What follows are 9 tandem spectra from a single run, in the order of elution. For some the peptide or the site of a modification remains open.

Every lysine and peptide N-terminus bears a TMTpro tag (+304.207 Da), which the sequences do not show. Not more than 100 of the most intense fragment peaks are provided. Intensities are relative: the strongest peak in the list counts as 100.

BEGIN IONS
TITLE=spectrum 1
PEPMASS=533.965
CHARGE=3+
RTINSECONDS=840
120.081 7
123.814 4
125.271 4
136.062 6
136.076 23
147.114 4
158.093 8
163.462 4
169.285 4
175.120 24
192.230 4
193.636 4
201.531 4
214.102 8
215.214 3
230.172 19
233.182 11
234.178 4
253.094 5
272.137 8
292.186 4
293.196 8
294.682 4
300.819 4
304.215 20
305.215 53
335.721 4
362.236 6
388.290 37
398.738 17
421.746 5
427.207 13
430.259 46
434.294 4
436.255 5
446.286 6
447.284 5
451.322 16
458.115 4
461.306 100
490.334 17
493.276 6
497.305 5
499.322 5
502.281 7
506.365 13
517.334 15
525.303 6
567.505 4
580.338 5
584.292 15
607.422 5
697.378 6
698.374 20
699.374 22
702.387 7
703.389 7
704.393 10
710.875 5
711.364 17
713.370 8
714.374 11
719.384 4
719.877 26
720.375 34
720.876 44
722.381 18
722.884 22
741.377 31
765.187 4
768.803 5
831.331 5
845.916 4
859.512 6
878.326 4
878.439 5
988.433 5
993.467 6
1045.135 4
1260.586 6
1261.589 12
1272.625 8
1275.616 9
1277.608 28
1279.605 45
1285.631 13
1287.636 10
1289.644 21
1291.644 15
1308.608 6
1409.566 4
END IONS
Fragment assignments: imm(Y) (136.076), y2++ (304.215), cleaved tag (305.215), b1+ (362.236), y4-NH3++ (421.746), y4++ (430.259), y1-NH3+ (434.294), y1+ (451.322), a2+ (497.305), b2+ (525.303), y2+ (607.422), b4+ (741.377), y4+ (859.512), b5+ (878.439), b6+ (993.467)
Peptide call: GYTDHDRK
Match probability: 75%
Competing matches: none of these (25%)

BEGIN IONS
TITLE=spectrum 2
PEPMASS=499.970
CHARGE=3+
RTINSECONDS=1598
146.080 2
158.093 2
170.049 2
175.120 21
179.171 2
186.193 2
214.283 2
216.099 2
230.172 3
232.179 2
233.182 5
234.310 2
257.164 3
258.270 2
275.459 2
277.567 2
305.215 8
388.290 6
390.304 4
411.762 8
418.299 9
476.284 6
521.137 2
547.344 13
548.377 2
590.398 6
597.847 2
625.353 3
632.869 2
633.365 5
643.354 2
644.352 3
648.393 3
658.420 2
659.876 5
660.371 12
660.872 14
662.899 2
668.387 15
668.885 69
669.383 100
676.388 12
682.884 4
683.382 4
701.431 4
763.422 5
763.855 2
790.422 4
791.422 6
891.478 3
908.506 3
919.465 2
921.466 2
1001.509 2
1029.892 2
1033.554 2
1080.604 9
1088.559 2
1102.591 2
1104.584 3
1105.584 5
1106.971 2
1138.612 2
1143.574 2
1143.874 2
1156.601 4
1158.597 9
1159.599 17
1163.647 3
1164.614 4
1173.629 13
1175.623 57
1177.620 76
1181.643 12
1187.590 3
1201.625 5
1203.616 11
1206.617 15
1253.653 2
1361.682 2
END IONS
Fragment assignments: y1-NH3+ (158.093), y1+ (175.120), cleaved tag (305.215), a1+ (390.304), y4++ (411.762), b1+ (418.299), y5++ (476.284), b2+ (547.344), y2-NH3+ (590.398), a3+ (648.393), b3+ (676.388), b4+ (763.422), b5+ (891.478), y6+ (1080.604)
Peptide call: IEESQKR
Match probability: 90%
Competing matches: n/a

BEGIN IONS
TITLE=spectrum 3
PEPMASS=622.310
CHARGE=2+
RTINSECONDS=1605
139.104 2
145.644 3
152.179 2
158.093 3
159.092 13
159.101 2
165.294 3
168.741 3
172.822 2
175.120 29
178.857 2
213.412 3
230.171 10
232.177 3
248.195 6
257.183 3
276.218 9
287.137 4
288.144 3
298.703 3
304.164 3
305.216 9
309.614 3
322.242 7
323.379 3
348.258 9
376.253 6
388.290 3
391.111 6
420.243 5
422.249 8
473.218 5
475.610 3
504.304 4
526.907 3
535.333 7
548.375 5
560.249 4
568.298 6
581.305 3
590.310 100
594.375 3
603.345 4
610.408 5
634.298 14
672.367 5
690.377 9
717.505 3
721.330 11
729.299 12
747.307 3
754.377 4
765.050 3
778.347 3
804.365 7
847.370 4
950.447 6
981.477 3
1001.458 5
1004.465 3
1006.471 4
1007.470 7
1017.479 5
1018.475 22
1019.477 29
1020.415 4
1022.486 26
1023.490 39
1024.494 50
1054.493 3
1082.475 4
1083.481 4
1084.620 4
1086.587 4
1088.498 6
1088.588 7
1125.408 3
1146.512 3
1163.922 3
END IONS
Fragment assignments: y1-NH3+ (158.093), imm(W) (159.092), y1+ (175.120), y2-NH3+ (287.137), y2+ (304.164), cleaved tag (305.216), a1+ (348.258), b1+ (376.253), y3-NH3+ (473.218), y4-NH3+ (560.249), precursor-CH4SO++ (590.310), b4-CH4SO+ (603.345), y5+ (634.298), b5-CH4SO+ (690.377), y6+ (721.330), b5+ (754.377), y7-CH4SO+ (804.365)
Peptide call: AM[Oxidation]SGSWER
Match probability: 90%
Competing matches: n/a

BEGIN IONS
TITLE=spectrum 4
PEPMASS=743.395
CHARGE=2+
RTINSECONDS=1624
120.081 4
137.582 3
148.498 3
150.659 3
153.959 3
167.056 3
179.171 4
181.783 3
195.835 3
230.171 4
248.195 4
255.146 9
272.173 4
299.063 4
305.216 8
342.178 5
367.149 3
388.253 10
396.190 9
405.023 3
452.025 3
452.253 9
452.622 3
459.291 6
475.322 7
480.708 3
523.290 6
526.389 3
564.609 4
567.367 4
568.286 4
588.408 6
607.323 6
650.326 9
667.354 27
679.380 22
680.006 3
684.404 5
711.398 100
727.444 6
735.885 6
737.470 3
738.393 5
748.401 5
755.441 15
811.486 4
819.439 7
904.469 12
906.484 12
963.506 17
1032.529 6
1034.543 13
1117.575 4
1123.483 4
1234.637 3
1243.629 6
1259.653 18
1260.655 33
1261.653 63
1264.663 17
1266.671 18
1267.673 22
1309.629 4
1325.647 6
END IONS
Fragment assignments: y2-NH3+ (255.146), y2+ (272.173), cleaved tag (305.216), y3-NH3+ (342.178), internal PPGGS (396.190), b1+ (452.253), b2-CH4SO+ (459.291), b2+ (523.290), y7-NH3+ (650.326), y7+ (667.354), b5-CH4SO+ (684.404), precursor-CH4SO++ (711.398), y8+ (738.393), b5+ (748.401), b6-CH4SO+ (755.441), b6+ (819.439), y10+ (906.484), y11+ (963.506), y12+ (1034.543)
Peptide call: M[Oxidation]AGPAAPPGGSPR
Match probability: 99%
Competing matches: n/a

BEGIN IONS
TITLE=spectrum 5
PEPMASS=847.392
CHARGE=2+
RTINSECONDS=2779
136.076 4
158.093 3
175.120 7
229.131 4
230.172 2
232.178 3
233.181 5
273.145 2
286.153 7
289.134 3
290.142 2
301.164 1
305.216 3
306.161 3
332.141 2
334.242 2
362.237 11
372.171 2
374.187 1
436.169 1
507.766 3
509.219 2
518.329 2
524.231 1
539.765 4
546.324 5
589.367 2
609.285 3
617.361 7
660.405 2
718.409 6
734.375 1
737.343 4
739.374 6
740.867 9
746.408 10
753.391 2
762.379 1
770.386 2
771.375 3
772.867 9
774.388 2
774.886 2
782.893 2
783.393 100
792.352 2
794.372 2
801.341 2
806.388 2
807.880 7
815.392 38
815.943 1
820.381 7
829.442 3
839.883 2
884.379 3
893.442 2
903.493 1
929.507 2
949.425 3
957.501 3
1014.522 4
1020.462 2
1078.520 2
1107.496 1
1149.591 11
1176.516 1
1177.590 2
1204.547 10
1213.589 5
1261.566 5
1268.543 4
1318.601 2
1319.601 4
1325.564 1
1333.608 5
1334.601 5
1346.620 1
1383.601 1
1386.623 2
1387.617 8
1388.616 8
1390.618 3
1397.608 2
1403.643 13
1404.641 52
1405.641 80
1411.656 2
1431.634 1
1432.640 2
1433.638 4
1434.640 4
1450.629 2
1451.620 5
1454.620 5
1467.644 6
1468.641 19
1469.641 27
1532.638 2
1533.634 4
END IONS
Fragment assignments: imm(Y) (136.076), y1-NH3+ (158.093), y1+ (175.120), y2-NH3+ (289.134), cleaved tag (305.216), y2+ (306.161), a1+ (334.242), b1+ (362.237), y3-NH3+ (436.169), a3+ (518.329), b3+ (546.324), a4+ (589.367), y5-CH4SO+ (609.285), b4+ (617.361), a5+ (718.409), y6-CH4SO+ (737.343), b5+ (746.408), y6+ (801.341), precursor-CH4SO++ (815.392), b6-CH4SO+ (829.442), y7-CH4SO+ (884.379), b6+ (893.442), b7-CH4SO+ (957.501), b8-CH4SO+ (1014.522), b8+ (1078.520), b9-CH4SO+ (1177.590), y11-CH4SO+ (1268.543), b10+ (1388.616)
Peptide call: GPSAEM[Oxidation]QGYM[Oxidation]MR
Match probability: 90%
Competing matches: n/a

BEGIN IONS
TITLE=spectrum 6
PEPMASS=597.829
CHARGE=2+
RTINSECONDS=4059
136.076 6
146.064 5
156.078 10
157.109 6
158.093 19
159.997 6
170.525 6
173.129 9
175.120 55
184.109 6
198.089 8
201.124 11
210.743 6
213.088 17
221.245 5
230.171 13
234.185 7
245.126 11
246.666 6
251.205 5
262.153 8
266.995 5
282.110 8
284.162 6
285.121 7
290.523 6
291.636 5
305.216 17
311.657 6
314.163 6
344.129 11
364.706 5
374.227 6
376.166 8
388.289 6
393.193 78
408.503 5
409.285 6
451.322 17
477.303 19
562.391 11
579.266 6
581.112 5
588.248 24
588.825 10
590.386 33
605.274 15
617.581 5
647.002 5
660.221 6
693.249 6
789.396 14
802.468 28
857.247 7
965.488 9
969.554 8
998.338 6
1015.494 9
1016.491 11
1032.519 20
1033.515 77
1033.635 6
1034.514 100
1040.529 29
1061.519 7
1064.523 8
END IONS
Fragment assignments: y1-H2O+ (157.109), y1-NH3+ (158.093), y1+ (175.120), y2-NH3+ (245.126), y2+ (262.153), cleaved tag (305.216), internal PDM (344.129), y3-NH3+ (376.166), y3+ (393.193), b2+ (477.303), a3+ (562.391), y5-NH3+ (588.248), precursor-H2O++ (588.825), b3+ (590.386), y5+ (605.274), y7+ (789.396), b5+ (802.468)
Peptide call: TALPDMSR
Match probability: 90%
Competing matches: n/a

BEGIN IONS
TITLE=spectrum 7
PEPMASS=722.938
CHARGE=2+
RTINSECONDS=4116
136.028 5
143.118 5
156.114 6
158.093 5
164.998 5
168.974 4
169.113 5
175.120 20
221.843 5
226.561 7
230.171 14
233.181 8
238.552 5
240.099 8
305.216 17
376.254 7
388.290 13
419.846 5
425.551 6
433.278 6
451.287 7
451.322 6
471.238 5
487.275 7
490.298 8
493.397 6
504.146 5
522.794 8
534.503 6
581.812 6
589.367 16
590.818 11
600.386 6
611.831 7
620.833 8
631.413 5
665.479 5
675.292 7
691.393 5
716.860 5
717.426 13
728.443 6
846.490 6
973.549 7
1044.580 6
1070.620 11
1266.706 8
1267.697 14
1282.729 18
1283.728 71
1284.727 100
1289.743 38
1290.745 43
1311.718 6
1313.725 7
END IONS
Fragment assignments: y1-NH3+ (158.093), y1+ (175.120), cleaved tag (305.216), b1+ (376.254), b2+ (433.278), b3+ (490.298), b4+ (589.367), y5+ (600.386), b5+ (717.426), y6+ (728.443), b7+ (973.549), b8+ (1044.580)
Peptide call: AGGVQQQALLR
Match probability: 98%
Competing matches: n/a

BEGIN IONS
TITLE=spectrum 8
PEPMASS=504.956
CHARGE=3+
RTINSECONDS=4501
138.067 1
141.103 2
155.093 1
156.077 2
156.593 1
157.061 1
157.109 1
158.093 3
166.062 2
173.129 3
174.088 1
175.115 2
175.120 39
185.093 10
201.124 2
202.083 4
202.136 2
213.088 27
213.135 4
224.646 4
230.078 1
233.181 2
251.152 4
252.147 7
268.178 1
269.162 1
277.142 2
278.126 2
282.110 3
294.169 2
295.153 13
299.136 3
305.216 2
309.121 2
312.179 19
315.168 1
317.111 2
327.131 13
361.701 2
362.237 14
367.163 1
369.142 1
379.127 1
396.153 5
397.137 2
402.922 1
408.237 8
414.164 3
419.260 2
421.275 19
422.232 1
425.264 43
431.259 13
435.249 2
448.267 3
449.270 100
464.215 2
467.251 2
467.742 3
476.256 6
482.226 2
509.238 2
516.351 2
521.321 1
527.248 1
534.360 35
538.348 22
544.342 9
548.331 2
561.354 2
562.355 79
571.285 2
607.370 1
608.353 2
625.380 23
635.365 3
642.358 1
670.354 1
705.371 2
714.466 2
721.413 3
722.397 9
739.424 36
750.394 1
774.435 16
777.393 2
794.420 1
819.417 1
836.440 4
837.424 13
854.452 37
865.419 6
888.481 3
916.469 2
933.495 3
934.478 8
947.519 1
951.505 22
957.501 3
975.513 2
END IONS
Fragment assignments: y2++ (156.593), y1-H2O+ (157.109), y1-NH3+ (158.093), internal SL-CO (173.129), internal NS-CO (174.088), y1+ (175.120), internal PD-CO (185.093), internal SL (201.124), internal NS (202.083), internal PD (213.088), y3++ (213.135), internal DN (230.078), internal LH (251.152), y2-H2O+ (294.169), y2-NH3+ (295.153), cleaved tag (305.216), y2+ (312.179), internal NSI (315.168), internal DNS (317.111), internal PDN (327.131), y6-NH3++ (361.701), b1+ (362.237), y3-NH3+ (408.237), internal PDNS (414.164), a2+ (421.275), y3+ (425.264), b2-H2O+ (431.259), b2+ (449.270), y8-H2O++ (467.251), y8-NH3++ (467.742), y8++ (476.256), y4-NH3+ (521.321), internal PDNSI (527.248), a3+ (534.360), y4+ (538.348), b3-H2O+ (544.342), b3+ (562.355), y5-H2O+ (607.370), y5-NH3+ (608.353), y5+ (625.380), y6-H2O+ (721.413), y6-NH3+ (722.397), y6+ (739.424), b5+ (774.435), y7-H2O+ (836.440), y7-NH3+ (837.424), y7+ (854.452), b6+ (888.481), y8-H2O+ (933.495), y8-NH3+ (934.478), a7+ (947.519), y8+ (951.505), b7-H2O+ (957.501), b7+ (975.513)
Peptide call: GSLPDNSILHR
Match probability: 99%
Competing matches: n/a

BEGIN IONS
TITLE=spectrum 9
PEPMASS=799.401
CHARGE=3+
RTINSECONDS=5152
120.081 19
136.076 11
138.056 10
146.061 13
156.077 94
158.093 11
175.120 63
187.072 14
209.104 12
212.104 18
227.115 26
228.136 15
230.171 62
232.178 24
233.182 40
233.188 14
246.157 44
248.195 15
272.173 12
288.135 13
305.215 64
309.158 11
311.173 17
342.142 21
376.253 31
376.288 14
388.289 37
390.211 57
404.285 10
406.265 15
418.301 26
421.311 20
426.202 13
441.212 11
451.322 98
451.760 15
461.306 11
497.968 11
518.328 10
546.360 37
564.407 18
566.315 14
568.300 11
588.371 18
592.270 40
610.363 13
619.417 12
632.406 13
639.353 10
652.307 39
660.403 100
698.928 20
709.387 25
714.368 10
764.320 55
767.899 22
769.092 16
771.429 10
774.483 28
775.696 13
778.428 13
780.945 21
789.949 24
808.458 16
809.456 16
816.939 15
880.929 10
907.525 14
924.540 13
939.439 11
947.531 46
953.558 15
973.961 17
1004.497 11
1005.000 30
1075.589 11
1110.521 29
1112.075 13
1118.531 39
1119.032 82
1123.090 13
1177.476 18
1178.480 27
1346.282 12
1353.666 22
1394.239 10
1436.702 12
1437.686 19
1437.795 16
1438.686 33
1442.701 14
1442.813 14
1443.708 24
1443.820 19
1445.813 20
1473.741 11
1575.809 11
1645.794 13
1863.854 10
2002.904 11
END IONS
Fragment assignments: imm(F) (120.081), y1-NH3+ (158.093), y1+ (175.120), cleaved tag (305.215), y3+ (390.211), y5+ (592.270), b9++ (610.363), b4+ (709.387), y7+ (764.320), b5+ (808.458), b14++ (816.939), b6+ (907.525), y12+ (1177.476), b12-H2O+ (1442.813), b12-H2O+ isotope (1443.820)
Peptide call: FGEAVVVGRPGSGDGDSDQSR
Match probability: 90%
Competing matches: n/a

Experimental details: Source organism: Mus musculus. The study examines how protein solubility changes in the mouse hippocampus during aging, profiling soluble and insoluble protein fractions. Samples from different ages and fractions were labelled with 18-plex TMT, pooled, and fractionated by basic pH reverse phase chromatography, so each run holds all conditions. Recorded for this sample: run type: fraction series; material: hippocampus; fraction: 40. The sample was digested using trypsin. The peptide ions were fragmented by HCD; the mass spectrometer was Orbitrap Exploris 480.